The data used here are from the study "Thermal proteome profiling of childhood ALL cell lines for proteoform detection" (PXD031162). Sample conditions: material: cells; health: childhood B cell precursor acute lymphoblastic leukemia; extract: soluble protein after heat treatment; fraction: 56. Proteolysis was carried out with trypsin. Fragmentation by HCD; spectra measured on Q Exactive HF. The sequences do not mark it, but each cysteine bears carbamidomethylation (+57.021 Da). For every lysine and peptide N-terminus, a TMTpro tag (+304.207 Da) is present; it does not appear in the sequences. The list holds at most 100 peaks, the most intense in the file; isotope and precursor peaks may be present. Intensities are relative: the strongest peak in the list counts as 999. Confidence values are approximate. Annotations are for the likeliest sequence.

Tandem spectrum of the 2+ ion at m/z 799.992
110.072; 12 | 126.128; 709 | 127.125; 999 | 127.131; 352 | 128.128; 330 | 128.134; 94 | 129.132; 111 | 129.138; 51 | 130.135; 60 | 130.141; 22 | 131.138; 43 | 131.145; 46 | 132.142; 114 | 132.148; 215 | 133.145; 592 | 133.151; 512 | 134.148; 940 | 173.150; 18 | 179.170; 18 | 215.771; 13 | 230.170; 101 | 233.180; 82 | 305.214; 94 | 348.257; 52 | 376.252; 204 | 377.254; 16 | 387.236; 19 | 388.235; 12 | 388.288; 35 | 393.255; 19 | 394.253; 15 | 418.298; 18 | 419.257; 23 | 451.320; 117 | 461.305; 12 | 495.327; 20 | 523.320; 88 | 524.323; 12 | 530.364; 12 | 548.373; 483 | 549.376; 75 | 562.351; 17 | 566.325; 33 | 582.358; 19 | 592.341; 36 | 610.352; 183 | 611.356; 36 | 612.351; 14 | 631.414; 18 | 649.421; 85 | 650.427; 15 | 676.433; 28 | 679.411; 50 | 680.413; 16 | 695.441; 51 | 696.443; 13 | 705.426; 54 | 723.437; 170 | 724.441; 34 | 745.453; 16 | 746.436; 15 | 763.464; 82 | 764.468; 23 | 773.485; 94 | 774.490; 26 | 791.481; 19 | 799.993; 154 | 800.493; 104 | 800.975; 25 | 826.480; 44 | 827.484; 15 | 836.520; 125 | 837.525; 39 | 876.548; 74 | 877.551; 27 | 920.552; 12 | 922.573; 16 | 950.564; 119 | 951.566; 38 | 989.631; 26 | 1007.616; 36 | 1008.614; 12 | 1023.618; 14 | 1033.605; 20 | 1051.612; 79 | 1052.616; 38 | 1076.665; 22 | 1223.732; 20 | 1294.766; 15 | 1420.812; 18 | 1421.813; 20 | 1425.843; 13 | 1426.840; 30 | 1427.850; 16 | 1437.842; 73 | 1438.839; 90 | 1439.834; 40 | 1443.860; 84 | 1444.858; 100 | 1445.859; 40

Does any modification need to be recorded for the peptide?
The answer is no.

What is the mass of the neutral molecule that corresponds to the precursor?
Taking the proton mass 1.00728 off the m/z and then multiplying by 2 gives 1597.969 Da.

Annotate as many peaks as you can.
451.320 = y1, 548.373 = y2, 649.421 = y3, 763.464 = y4, 876.548 = y5, 989.631 = y6, 1076.665 = y7, 1223.732 = y8, 376.252 = b1, 523.320 = b2, 610.352 = b3, 723.437 = b4, 836.520 = b5, 950.564 = b6, 1051.612 = b7, 530.364 = y2-H2O, 631.414 = y3-H2O, 745.453 = y4-H2O, 746.436 = y4-NH3, 592.341 = b3-H2O, 705.426 = b4-H2O, 1033.605 = b7-H2O, 348.257 = a1, 582.358 = a3, 695.441 = a4, 922.573 = a6, 1023.618 = a7, 791.481 = parent-NH3(2+), 799.993 = parent(2+), 305.214 = tag ion, 126.128 = reporter ion, 127.125 = reporter ion, 127.131 = reporter ion, 128.128 = reporter ion, 128.134 = reporter ion, 129.132 = reporter ion, 129.138 = reporter ion, 130.135 = reporter ion, 130.141 = reporter ion, 131.138 = reporter ion, 131.145 = reporter ion, 132.142 = reporter ion, 132.148 = reporter ion, 133.145 = reporter ion, 133.151 = reporter ion, 134.148 = reporter ion, 377.254 = b1+i, 524.323 = b2+i, 549.376 = y2+i, 611.356 = b3+i, 650.427 = y3+i, 696.443 = a4+i, 724.441 = b4+i, 764.468 = y4+i, 800.493 = parent(2+)+i, 837.525 = b5+i, 877.551 = y5+i, 951.566 = b6+i, 1052.616 = b7+i

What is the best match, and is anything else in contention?
AFSILNTPK 0.99

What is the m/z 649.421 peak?
m/z 649.421 is y3: the last 3 residues (TPK), charge 1+.

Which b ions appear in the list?
b1, b2, b3, b4, b5, b6 and b7.

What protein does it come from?
Nuclear mitotic apparatus protein 1 (NUMA1, Q14980), residues 2049 to 2057.